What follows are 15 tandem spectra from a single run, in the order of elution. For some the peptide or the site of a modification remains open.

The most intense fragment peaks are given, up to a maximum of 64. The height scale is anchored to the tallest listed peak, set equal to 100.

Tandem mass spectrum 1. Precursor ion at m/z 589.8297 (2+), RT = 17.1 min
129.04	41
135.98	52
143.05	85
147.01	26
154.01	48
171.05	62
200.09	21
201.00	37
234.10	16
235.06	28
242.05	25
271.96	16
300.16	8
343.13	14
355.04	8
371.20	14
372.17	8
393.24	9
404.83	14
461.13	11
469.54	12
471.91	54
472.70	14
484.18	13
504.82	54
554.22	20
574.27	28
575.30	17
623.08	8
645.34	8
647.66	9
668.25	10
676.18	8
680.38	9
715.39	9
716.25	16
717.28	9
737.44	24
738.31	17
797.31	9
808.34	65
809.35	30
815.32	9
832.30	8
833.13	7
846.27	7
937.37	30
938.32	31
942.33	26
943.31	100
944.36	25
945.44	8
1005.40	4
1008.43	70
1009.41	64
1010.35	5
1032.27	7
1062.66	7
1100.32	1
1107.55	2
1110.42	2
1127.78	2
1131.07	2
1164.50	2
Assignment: AVAEAYARISK
Est. probability: 99%
Peak labels:
147.01 → y1
234.10 → y2
574.27 → y5
737.44 → y6
808.34 → y7
404.83 → y7²⁺
937.37 → y8
1008.43 → y9
504.82 → y9²⁺
1107.55 → y10
554.22 → y10²⁺
171.05 → b2
242.05 → b3
371.20 → b4
676.18 → b7
832.30 → b8
945.44 → b9
1032.27 → b10
129.04 → y1-H2O
815.32 → b8-NH3
143.05 → a2
343.13 → a4
135.98 → immonium Y
809.35 → y7+i

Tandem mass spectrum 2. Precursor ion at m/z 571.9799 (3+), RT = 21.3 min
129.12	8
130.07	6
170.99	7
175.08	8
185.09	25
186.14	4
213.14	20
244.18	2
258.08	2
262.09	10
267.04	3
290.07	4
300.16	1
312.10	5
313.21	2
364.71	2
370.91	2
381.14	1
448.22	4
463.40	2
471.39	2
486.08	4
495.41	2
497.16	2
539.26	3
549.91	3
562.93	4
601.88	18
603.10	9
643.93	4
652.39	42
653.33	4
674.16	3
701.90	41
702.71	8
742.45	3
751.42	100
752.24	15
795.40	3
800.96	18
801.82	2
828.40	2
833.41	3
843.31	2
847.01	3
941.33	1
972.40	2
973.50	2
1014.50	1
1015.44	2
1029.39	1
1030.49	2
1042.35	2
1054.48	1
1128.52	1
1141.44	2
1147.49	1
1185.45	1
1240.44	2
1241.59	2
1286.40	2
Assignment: IVVVTGGVRQQEGESR
Est. probability: 99%
Peak labels:
175.08 → y1
262.09 → y2
448.22 → y4
833.41 → y7
601.88 → y11²⁺
652.39 → y12²⁺
701.90 → y13²⁺
751.42 → y14²⁺
800.96 → y15²⁺
213.14 → b2
312.10 → b3
244.18 → y2-H2O
742.45 → y14-H2O²⁺
185.09 → a2

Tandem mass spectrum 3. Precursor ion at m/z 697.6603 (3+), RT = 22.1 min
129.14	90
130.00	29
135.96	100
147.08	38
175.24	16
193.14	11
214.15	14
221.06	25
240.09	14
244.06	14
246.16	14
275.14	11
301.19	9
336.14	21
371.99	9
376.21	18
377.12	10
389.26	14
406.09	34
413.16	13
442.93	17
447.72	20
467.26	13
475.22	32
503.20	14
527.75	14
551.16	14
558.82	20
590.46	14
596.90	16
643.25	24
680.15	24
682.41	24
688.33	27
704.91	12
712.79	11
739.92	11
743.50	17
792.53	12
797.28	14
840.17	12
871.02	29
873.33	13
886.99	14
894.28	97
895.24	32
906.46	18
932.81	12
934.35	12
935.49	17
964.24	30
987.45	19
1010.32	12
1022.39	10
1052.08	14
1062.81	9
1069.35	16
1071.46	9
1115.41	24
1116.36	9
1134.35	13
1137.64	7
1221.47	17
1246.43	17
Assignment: YGDYNKEAQKPDYLSGDK
Est. probability: 99%
Peak labels:
147.08 → y1
406.09 → y4
682.41 → y6
797.28 → y7
894.28 → y8
447.72 → y8²⁺
1022.39 → y9
1221.47 → y11
739.92 → y13²⁺
221.06 → b2
336.14 → b3
1069.35 → b9
886.99 → b15²⁺
129.14 → y1-H2O
244.06 → y2-H2O
301.19 → y3-H2O
590.46 → b10-H2O²⁺
906.46 → b16-H2O²⁺
193.14 → a2
964.24 → y17²⁺ or b17-H2O²⁺
135.96 → immonium Y
895.24 → y8+i

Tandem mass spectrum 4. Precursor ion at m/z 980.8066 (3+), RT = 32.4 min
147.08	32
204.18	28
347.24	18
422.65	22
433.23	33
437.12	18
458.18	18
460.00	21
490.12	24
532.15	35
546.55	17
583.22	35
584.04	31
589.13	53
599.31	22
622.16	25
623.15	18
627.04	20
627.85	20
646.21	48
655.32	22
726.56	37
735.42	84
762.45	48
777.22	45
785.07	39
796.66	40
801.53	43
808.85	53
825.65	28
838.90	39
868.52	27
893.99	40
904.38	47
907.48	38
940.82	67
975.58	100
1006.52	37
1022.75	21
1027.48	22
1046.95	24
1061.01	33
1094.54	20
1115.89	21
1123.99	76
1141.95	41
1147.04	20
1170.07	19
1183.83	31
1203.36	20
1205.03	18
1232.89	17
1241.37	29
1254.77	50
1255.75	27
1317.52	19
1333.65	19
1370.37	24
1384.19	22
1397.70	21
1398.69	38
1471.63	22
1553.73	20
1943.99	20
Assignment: GGSGSAAGSRGPARPSDGATSSSLSSYVSAAGK
Est. probability: 90%
Peak labels:
147.08 → y1
204.18 → y2
433.23 → y5
532.15 → y6
1370.37 → y30²⁺
1123.99 → b26²⁺
1205.03 → b27²⁺
1254.77 → b28²⁺
1333.65 → b30²⁺
1027.48 → b24-H2O²⁺
1397.70 → b32²⁺ or y15-H2O

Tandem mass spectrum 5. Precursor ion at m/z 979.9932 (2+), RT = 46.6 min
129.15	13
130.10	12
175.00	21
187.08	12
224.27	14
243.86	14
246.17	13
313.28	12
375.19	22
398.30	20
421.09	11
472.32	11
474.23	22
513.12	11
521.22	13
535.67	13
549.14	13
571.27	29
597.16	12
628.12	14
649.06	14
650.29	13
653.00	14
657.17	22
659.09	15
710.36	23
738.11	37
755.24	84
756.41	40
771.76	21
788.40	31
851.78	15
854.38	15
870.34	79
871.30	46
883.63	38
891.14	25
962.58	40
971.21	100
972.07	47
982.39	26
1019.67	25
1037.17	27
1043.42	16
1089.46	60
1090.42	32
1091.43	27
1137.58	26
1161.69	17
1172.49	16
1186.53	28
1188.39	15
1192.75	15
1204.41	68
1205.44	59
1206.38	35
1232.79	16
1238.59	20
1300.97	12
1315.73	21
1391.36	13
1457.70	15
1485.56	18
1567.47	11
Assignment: LQRELDDATEANEVLSR
Est. probability: 90%
Peak labels:
175.00 → y1
375.19 → y3
474.23 → y4
788.40 → y7
1089.46 → y10
1204.41 → y11
398.30 → b3
755.24 → b6
870.34 → b7
1485.56 → b13
1186.53 → y11-H2O
971.21 → precursor-H2O²⁺
756.41 → b6+i
871.30 → b7+i
1090.42 → y10+i
1205.44 → y11+i

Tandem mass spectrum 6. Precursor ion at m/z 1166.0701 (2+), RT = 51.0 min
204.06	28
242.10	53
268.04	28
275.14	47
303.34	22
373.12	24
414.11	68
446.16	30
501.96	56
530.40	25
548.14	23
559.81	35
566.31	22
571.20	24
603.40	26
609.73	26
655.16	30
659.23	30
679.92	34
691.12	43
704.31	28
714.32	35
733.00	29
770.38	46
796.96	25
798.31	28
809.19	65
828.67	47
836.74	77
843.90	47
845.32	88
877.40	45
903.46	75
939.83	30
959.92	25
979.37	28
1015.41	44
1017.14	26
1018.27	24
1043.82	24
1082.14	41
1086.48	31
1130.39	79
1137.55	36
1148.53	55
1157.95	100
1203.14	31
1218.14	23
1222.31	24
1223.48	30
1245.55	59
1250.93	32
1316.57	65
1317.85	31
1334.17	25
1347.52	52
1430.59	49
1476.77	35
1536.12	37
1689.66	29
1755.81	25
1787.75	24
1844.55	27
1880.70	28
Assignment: ATLQIDQMNADLNAERSNAQK
Est. probability: 99%
Peak labels:
275.14 → y2
903.46 → y8
1245.55 → y11
1316.57 → y12
659.23 → y12²⁺
1430.59 → y13
1689.66 → y15
845.32 → y15²⁺
959.92 → y17²⁺
414.11 → b4
770.38 → b7
1015.41 → b9
1086.48 → b10
1787.75 → y16-NH3
268.04 → b3-H2O
1130.39 → y10 or y20²⁺
1157.95 → precursor-NH3²⁺

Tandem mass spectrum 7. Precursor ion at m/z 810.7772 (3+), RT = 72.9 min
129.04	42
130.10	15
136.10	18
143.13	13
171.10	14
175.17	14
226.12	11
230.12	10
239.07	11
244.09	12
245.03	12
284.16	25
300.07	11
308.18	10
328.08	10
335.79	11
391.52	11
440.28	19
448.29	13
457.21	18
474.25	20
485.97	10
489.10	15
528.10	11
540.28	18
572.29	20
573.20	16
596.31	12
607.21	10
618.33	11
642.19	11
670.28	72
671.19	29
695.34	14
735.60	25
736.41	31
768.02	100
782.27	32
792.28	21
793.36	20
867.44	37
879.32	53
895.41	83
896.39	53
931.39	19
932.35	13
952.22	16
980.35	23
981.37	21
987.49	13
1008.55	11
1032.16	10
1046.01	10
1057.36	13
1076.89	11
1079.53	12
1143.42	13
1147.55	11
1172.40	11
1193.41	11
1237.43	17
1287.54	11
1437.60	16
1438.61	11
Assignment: KDINGAIKFYEQQLSLAHQVK
Est. probability: 90%
Close rivals: IEGRPGATLPPM(ox)DFSILETKLK picked at isotope +1 (5%)
The fragments do not clearly separate these candidates.
Peak labels (first sequence):
782.27 → y7
895.41 → y8
448.29 → y8²⁺
952.22 → y16²⁺
244.09 → b2
528.10 → b5
300.07 → b6²⁺
987.49 → b9
129.04 → y1-H2O
226.12 → b2-H2O
768.02 → y20³⁺ or b13²⁺
136.10 → immonium Y
896.39 → y8+i

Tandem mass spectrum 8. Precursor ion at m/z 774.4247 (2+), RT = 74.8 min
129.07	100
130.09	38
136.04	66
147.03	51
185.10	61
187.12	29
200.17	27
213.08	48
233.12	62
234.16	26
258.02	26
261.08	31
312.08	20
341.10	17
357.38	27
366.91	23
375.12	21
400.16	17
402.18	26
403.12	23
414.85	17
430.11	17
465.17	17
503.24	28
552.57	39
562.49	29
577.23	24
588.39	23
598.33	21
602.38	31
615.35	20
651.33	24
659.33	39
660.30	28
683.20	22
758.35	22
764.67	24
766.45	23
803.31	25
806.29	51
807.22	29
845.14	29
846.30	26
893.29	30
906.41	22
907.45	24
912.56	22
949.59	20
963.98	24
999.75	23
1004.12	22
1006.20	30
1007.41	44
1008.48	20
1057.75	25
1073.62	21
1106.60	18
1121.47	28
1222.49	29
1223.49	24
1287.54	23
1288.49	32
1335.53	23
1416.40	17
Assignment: FLNSSNLLGVQVEK
Est. probability: 99%
Peak labels:
147.03 → y1
503.24 → y4
602.38 → y5
659.33 → y6
1287.54 → y12
261.08 → b2
129.07 → y1-H2O
258.02 → y2-H2O
758.35 → b7-H2O
233.12 → a2
375.12 → y3 or b3

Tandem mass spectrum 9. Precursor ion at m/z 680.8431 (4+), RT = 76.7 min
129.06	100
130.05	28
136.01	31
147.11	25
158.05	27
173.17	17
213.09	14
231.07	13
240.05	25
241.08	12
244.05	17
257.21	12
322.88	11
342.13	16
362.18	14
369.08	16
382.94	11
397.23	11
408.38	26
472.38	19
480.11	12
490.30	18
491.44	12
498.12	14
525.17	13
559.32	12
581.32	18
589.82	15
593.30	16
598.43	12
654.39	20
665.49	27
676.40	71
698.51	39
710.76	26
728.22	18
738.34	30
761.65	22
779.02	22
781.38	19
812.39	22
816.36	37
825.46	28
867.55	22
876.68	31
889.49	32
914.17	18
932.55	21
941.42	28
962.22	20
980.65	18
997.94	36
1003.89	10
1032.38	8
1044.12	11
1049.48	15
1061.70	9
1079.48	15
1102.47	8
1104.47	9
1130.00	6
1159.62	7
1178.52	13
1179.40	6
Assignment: QQEELDSLKQTIEESEETLKNTK
Est. probability: 99%
Peak labels:
147.11 → y1
362.18 → y3
490.30 → y4
1049.48 → y9
1178.52 → y10
589.82 → y10²⁺
654.39 → y11²⁺
710.76 → y12²⁺
761.65 → y13²⁺
889.49 → y15²⁺
257.21 → b2
129.06 → y1-H2O
231.07 → y2-NH3
240.05 → b2-NH3
369.08 → b3-NH3
498.12 → b4-NH3
812.39 → b7-H2O
472.38 → y4-H2O or b8²⁺
698.51 → y18³⁺ or b12-H2O²⁺
825.46 → y14²⁺ or b21³⁺
676.40 → precursor-H2O⁴⁺
1179.40 → y10+i

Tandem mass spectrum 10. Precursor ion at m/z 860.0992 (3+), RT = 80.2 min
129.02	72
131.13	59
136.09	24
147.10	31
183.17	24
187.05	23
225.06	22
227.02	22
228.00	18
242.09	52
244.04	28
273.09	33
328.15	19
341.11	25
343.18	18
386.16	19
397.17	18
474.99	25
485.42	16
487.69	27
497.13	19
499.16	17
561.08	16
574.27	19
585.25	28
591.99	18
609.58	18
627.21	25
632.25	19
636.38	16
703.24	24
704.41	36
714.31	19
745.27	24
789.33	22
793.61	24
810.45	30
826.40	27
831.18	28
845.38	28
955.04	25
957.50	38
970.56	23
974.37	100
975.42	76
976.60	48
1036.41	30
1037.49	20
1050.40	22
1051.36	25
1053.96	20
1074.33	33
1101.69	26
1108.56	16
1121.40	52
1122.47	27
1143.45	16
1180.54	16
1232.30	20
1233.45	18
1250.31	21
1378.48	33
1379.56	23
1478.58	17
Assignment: LQSGQLPETFVEQFPYETHTVK
Est. probability: 99%
Peak labels:
147.10 → y1
585.25 → y5
714.31 → y6
974.37 → y8
1121.40 → y9
1378.48 → y11
242.09 → b2
386.16 → b4
627.21 → b6
129.02 → y1-H2O
225.06 → b2-NH3
497.13 → b5-NH3
591.99 → b11-H2O²⁺
136.09 → immonium Y
975.42 → y8+i
1122.47 → y9+i
1379.56 → y11+i

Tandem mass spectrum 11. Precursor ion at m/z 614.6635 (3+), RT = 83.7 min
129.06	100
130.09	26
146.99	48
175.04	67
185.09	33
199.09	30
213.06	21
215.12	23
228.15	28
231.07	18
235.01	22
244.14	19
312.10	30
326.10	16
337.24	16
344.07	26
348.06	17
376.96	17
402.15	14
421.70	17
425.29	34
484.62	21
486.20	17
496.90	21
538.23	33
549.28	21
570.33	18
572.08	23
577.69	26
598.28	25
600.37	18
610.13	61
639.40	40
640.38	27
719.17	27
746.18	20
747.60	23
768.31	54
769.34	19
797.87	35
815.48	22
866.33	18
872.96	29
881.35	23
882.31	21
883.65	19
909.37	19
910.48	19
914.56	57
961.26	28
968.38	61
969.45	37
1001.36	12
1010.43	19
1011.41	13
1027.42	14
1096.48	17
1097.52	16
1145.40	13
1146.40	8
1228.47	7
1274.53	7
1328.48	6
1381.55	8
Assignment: KNVDDFLEIETLLHR
Est. probability: 99%
Peak labels:
175.04 → y1
312.10 → y2
425.29 → y3
213.06 → y3²⁺
538.23 → y4
639.40 → y5
768.31 → y6
881.35 → y7
1010.43 → y8
572.08 → b5
719.17 → b6
961.26 → b8
496.90 → y8-H2O²⁺
215.12 → a2
769.34 → y6+i
1011.41 → y8+i

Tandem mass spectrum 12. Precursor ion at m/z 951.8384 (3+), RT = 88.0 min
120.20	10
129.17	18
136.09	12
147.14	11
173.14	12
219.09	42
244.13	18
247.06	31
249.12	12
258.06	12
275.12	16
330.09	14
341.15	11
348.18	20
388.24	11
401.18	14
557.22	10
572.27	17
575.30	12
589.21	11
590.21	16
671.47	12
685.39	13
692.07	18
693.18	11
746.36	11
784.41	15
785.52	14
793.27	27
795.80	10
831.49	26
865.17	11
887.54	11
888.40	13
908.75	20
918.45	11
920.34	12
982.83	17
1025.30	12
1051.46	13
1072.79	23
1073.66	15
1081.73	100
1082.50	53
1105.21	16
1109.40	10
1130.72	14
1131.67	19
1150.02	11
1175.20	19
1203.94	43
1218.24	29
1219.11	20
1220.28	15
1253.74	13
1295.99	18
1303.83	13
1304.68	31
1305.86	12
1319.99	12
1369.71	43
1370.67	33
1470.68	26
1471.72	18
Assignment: VFTASSVPTENHITPGQSTDLVALLQK
Est. probability: 99%
Peak labels:
147.14 → y1
275.12 → y2
388.24 → y3
572.27 → y5
671.47 → y6
784.41 → y7
1369.71 → y13
685.39 → y13²⁺
1470.68 → y14
982.83 → y18²⁺
1081.73 → y20²⁺
1218.24 → y23²⁺
1253.74 → y24²⁺
1304.68 → y25²⁺
247.06 → b2
348.18 → b3
258.06 → y2-NH3
330.09 → b3-H2O
401.18 → b4-H2O
219.09 → a2
918.45 → y17²⁺ or b18-H2O²⁺
1370.67 → y13+i
1471.72 → y14+i

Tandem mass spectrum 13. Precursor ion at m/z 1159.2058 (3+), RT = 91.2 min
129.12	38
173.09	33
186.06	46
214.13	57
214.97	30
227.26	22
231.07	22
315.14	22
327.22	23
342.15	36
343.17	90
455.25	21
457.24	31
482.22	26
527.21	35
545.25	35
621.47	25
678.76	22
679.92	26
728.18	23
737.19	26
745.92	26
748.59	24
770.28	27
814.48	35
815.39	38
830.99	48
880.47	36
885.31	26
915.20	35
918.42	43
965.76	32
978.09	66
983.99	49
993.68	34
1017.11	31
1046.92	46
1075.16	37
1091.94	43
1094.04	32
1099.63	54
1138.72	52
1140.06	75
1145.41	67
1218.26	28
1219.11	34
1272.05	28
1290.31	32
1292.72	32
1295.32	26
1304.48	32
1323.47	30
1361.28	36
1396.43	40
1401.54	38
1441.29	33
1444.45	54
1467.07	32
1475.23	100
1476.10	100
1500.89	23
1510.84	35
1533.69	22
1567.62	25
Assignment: NVELAPEDTAMFDGPLM(ox)DSHVSSTTPGDGVITR
Est. probability: 45%
Close rivals: NVELAPEDTAM(ox)FDGPLMDSHVSSTTPGDGVITR (40%)
Too few site-determining ions to place the modification firmly.
Peak labels (first sequence):
545.25 → y5
814.48 → y8
815.39 → y16²⁺
993.68 → y19²⁺
1304.48 → y25²⁺
1475.23 → y28²⁺
983.99 → y28³⁺
1510.84 → y29²⁺
1567.62 → y30²⁺
214.13 → b2
343.17 → b3
527.21 → b5
745.92 → b14²⁺
1094.04 → b20²⁺
1272.05 → b24-H2O²⁺
186.06 → a2
315.14 → a3

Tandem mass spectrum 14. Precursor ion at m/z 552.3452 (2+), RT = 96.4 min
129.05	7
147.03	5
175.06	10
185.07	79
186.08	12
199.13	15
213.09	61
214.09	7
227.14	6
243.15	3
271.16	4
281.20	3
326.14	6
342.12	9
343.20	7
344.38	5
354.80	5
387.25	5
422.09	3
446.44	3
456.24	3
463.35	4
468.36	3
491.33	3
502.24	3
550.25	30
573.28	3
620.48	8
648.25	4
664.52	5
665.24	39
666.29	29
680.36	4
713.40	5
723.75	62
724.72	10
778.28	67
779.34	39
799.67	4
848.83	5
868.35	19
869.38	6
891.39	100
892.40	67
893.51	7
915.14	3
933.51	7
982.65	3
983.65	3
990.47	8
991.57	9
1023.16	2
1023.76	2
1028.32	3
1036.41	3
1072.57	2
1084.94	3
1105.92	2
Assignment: LVILDYVIR
Est. probability: 99%
Peak labels:
175.06 → y1
387.25 → y3
550.25 → y4
665.24 → y5
778.28 → y6
891.39 → y7
990.47 → y8
213.09 → b2
326.14 → b3
271.16 → y2-NH3
648.25 → y5-NH3
185.07 → a2
779.34 → y6+i
892.40 → y7+i

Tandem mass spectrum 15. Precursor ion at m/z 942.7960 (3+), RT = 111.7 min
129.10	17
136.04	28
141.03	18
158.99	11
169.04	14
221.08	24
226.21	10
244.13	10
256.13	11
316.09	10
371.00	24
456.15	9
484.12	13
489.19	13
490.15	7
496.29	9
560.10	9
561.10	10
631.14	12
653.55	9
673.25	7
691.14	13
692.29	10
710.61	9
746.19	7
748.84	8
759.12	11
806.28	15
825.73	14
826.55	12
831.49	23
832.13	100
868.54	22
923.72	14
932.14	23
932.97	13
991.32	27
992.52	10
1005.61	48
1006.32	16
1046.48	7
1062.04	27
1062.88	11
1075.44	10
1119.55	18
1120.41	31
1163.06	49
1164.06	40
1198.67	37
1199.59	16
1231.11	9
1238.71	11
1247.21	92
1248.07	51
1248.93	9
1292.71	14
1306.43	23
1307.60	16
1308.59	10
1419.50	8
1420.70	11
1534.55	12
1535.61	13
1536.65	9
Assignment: YGIPASDLFQTVDLWEGKDMASVQR
Est. probability: 99%
Peak labels:
489.19 → y4
560.10 → y5
691.14 → y6
806.28 → y7
991.32 → y9
496.29 → y9²⁺
1120.41 → y10
1306.43 → y11
1419.50 → y12
710.61 → y12²⁺
1534.55 → y13
932.14 → y16²⁺
1005.61 → y17²⁺
1062.04 → y18²⁺
1119.55 → y19²⁺
1163.06 → y20²⁺
1198.67 → y21²⁺
1247.21 → y22²⁺
832.13 → y22³⁺
221.08 → b2
1292.71 → b12
673.25 → y6-H2O
316.09 → b3-H2O
484.12 → b5-H2O
1075.44 → b10-NH3
561.10 → a6 or y10²⁺
136.04 → immonium Y
158.99 → immonium W
1307.60 → y11+i
1535.61 → y13+i

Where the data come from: Sample: Xenopus laevis. Sample details: material: egg extract; extract: biotinylated H3.3 N-terminal tail peptide pull-down, streptavidin beads. The peptides come from proteins digested with trypsin. The peptide ions were fragmented by HCD; the mass spectrometer was Orbitrap Fusion. Fragment tolerance: 0.5 m/z.